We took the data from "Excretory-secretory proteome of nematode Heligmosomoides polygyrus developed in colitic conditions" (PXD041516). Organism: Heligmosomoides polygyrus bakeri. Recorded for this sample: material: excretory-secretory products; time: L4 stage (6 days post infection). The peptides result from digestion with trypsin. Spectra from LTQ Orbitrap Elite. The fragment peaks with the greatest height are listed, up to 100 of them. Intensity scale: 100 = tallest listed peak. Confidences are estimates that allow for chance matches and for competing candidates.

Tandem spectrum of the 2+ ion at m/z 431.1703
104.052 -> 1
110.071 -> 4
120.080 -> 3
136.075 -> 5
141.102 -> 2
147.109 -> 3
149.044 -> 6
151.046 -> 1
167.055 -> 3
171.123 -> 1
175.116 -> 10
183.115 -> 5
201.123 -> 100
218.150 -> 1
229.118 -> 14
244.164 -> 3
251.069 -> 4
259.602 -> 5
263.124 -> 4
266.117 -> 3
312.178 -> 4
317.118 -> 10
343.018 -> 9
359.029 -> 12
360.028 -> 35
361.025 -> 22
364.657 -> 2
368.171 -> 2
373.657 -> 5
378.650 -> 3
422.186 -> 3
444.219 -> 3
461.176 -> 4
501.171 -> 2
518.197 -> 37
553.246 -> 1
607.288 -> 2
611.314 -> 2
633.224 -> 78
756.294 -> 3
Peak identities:
y2 +HR	312.178
y3 +C(mmts)	461.176
y4 +G	518.197
y4 2+	259.602
y5 +D	633.224
y5 2+	317.118
y6 2+ +L	373.657
b2 +DL	229.118
y4-NH3	501.171
a2	201.123
immonium H	110.071
Ranking:
1. DLDGC(mmts)HR (confidence 0.99)
Chemical formula: C32H52N12O12S2
Calculated mass: 860.3269 Da
Precursor error: -1.0 ppm
Bonds covered: 5 of 6
Observed mass: 860.326 Da
Termini: one end was not made by the enzyme